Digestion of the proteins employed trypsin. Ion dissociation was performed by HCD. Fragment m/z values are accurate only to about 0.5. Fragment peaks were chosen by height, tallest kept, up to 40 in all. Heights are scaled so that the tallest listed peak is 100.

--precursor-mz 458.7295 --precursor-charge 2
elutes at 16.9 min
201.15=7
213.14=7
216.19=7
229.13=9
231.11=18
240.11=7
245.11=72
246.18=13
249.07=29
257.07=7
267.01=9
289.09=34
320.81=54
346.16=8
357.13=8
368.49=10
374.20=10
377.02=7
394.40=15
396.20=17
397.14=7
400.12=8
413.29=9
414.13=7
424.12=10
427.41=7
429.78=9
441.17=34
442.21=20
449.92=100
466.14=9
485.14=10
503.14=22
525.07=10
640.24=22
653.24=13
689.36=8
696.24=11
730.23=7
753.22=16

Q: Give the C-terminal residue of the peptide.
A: Lysine, i.e. K.

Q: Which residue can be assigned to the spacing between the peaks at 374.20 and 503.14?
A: The spacing comes out at 128.94. That corresponds to glutamate (E), residue mass 129.04.

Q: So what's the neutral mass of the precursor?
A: First m/z − 1.00728, then × 2: 915.444 Da.

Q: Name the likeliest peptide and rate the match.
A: EFHEQVK
Estimated confidence: 99%

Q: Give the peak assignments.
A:
y3 374.20
y4 503.14
y5 640.24
y5^2+ 320.81
y6^2+ 394.40
y2-NH3 229.13
y3-NH3 357.13
y4-H2O 485.14
b3-H2O 396.20
b4-H2O 525.07
b5-H2O 653.24
b6-NH3 753.22
a2 249.07
precursor-H2O^2+ 449.92

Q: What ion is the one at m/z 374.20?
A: The signal at m/z 374.20 is annotated y3: the last 3 residues (QVK), charge 1+.

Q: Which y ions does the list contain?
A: y3, y4, y5 and y6.